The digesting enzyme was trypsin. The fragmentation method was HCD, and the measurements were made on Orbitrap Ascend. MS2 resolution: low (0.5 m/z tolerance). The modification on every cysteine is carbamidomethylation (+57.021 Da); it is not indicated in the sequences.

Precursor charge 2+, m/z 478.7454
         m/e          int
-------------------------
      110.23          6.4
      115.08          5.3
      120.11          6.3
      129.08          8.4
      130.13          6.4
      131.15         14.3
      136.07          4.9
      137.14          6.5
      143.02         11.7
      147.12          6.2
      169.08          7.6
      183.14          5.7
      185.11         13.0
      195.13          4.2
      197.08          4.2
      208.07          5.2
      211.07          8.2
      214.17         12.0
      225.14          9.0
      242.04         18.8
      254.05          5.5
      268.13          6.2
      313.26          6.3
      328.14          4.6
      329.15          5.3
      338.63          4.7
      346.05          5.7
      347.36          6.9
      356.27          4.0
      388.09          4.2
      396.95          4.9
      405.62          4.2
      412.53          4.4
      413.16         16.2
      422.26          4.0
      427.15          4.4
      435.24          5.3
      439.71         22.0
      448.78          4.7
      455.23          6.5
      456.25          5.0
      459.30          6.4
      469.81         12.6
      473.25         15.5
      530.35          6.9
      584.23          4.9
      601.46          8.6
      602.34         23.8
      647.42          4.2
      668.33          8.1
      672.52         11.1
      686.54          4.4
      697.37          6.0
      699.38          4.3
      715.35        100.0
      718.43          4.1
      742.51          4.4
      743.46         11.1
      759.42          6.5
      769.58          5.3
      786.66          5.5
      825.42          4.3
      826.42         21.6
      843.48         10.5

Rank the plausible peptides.
LQLECQR[+10.0083] - 99%

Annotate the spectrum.
185.11 -> y1, 214.17 -> a2, 225.14 -> b2-NH3, 242.04 -> b2, 313.26 -> y2, 455.23 -> y3-H2O, 469.81 -> precursor-H2O++, 473.25 -> y3, 584.23 -> y4-H2O, 602.34 -> y4, 697.37 -> y5-H2O, 715.35 -> y5, 825.42 -> y6-H2O, 826.42 -> y6-NH3, 843.48 -> y6

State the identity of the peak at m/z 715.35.
The ion y5 gives the peak at m/z 715.35; it corresponds to the last 5 residues (LECQR), charge 1+.

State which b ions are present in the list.
b2.

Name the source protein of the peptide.
Scaffold attachment factor B2 (SAFB2, Q14151), residues 668 to 674.